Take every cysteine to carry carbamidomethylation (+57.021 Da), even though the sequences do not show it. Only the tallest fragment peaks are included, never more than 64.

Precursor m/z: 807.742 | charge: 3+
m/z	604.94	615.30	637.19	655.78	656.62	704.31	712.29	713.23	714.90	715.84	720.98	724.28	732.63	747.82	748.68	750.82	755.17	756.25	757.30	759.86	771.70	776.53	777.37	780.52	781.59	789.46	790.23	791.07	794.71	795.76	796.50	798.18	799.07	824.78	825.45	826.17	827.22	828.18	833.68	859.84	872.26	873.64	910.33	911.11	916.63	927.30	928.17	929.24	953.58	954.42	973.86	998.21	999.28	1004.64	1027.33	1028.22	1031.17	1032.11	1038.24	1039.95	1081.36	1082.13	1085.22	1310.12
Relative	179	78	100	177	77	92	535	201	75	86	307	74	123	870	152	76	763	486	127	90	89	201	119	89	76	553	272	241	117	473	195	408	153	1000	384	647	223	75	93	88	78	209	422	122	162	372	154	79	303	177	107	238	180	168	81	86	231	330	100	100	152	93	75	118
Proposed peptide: ELVDDDEFFEALATAPVEAVIK (0.90)
Elemental formula: C110H169N23O38
Calculated mass: 2420.1999 Da
Annotation:
655.78,b11^2
712.29,b12^2
747.82,b13^2
755.17,y7
756.25,y7 isotope
798.18,b14^2
824.78,b15-18^2
826.17,y8
827.22,y8 isotope
833.68,b15^2
927.30,y9
928.17,y9 isotope
998.21,y10
999.28,y10 isotope
1032.11,b19^2
1310.12,b11

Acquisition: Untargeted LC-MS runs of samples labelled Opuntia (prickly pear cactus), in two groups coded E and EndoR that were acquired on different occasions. The digest was prepared with trypsin. Peptide fragmentation: CID. Low-resolution MS/MS; allow 0.5 m/z on fragment masses.